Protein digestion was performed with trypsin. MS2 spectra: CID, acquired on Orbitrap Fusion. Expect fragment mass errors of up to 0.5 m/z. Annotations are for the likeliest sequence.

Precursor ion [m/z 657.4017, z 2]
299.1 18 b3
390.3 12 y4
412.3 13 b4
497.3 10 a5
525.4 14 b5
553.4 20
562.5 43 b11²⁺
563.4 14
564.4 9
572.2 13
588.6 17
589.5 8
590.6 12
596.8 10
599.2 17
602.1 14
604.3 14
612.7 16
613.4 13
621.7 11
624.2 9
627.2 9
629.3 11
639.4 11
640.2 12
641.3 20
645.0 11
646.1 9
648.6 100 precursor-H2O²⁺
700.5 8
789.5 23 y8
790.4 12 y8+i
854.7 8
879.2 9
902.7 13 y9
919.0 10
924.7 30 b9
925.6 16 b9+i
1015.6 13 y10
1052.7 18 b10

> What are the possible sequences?
VAQLLKEAAKATA
Confidence: 0.99